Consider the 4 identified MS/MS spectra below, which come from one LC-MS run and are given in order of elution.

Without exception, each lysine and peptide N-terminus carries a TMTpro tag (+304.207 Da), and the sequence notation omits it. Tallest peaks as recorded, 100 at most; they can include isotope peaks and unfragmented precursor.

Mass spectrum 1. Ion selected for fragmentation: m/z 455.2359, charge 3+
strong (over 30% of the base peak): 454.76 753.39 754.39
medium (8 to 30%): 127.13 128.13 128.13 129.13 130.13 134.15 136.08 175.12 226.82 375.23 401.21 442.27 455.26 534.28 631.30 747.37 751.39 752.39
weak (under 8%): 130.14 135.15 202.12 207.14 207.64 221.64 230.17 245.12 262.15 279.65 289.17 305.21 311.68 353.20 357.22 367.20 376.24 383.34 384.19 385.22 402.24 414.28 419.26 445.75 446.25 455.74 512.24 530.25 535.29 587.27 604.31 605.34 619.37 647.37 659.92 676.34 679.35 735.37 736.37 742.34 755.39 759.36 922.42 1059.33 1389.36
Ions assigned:
127.13  reporter
128.13  reporter
128.13  reporter
129.13  reporter
130.13  reporter
130.14  reporter
134.15  reporter
135.15  reporter
136.08  immonium Y
175.12  y1
221.64  b1^2+
305.21  intact tag
367.20  b3^2+
384.19  y3-17
401.21  y3
414.28  a1
442.27  b1
512.24  y4-18
530.25  y4
605.34  b2
631.30  y5
742.34  y6-17
759.36  y6
922.42  y7
Call: HYQTEPER - confident
Formula: C53[13C]7H91N15[15N]2O19 | Theoretical neutral mass: 1362.6853 Da

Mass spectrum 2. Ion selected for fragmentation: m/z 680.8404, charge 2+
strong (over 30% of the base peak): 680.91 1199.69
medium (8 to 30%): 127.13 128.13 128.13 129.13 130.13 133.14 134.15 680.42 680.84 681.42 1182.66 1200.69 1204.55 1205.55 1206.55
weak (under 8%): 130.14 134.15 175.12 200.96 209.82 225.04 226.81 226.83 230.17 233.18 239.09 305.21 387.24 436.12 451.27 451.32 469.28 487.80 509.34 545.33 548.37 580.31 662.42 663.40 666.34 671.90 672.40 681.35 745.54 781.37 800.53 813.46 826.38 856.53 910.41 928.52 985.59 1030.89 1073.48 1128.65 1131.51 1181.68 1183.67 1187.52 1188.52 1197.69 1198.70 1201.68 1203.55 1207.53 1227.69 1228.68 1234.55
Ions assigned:
127.13  reporter
128.13  reporter
128.13  reporter
129.13  reporter
130.13  reporter
130.14  reporter
133.14  reporter
134.15  reporter
134.15  reporter
175.12  y1
305.21  intact tag
451.27  y3
580.31  y4
666.34  b3
680.84  parent^2+
681.35  parent^2+ M+1
781.37  b4
826.38  y6
910.41  b5
1073.48  b6
Call: TEMDEYIR - probable
Formula: C52[13C]7H94N12[15N]2O20S | Theoretical neutral mass: 1359.6665 Da

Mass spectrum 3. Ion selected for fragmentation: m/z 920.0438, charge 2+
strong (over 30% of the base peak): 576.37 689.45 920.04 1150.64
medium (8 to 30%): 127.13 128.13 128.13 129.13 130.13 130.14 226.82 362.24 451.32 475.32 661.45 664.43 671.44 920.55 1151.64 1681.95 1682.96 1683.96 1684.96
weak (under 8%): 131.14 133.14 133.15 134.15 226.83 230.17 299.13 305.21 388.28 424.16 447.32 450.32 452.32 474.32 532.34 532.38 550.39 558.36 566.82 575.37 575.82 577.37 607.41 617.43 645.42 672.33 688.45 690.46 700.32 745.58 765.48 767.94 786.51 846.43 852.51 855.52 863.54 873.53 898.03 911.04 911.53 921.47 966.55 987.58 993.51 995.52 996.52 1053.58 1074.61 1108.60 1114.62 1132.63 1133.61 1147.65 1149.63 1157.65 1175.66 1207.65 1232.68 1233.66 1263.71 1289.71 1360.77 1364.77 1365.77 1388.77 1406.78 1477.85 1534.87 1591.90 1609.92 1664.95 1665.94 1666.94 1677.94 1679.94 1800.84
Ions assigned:
127.13  reporter
128.13  reporter
128.13  reporter
129.13  reporter
130.13  reporter
130.14  reporter
131.14  reporter
133.14  reporter
133.15  reporter
134.15  reporter
299.13  int. PSN
305.21  intact tag
362.24  b1
447.32  a2
451.32  y1
452.32  y1 M+1
475.32  b2
550.39  y2
558.36  b3-18
566.82  y9-18^2+
575.82  y9^2+
576.37  b3
577.37  b3 M+1
607.41  y3
661.45  a4
664.43  y4
671.44  b4-18
689.45  b4
690.46  b4 M+1
765.48  y5
786.51  b5
852.51  y6
855.52  b6-18
873.53  b6
911.04  parent-18^2+
911.53  parent-17^2+
920.04  parent^2+
920.55  parent^2+ M+1
966.55  y7
987.58  b7
1053.58  y8
1074.61  b8
1132.63  y9-18
1133.61  y9-17
1147.65  a9
1150.64  y9
1151.64  y9 M+1
1157.65  b9-18
1175.66  b9
1232.68  b10
1263.71  y10
1289.71  b11
1360.77  a12
1364.77  y11
1365.77  y11 M+1
1388.77  b12
1477.85  y12
Call: GITLPSNSTGGVK - confident
Formula: C68[13C]14H141N17[15N]4O25 | Theoretical neutral mass: 1838.0759 Da

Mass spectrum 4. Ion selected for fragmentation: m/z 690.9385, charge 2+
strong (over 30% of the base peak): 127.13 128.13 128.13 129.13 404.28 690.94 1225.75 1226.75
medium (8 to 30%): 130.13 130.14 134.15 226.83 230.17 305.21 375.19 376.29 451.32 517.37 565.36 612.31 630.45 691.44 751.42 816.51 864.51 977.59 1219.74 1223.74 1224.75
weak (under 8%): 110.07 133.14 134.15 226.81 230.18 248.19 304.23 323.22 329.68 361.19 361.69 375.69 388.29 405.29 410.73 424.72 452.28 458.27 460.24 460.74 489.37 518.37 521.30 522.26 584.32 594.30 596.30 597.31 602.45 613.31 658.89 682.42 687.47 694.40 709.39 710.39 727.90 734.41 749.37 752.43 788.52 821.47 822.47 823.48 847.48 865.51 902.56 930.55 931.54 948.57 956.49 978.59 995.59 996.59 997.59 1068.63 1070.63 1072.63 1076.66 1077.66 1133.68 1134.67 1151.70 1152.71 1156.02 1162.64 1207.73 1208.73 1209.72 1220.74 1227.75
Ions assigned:
127.13  reporter
128.13  reporter
128.13  reporter
129.13  reporter
130.13  reporter
130.14  reporter
133.14  reporter
134.15  reporter
134.15  reporter
305.21  intact tag
376.29  a1
404.28  b1
405.29  b1 M+1
451.32  y1
489.37  a2
517.37  b2
518.37  b2 M+1
565.36  y2
602.45  a3
630.45  b3
682.42  parent-17^2+
687.47  b4
690.94  parent^2+
691.44  parent^2+ M+1
694.40  y3
751.42  y4
752.43  y4 M+1
788.52  a5
816.51  b5
847.48  y5-17
864.51  y5
865.51  y5 M+1
902.56  a6
930.55  b6
977.59  y6
978.59  y6 M+1
Call: VLLGENK - confident
Formula: C50[13C]14H111N11[15N]4O17 | Theoretical neutral mass: 1379.8633 Da

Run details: The peptides result from digestion with trypsin. Instrument for these spectra: Orbitrap Fusion Lumos.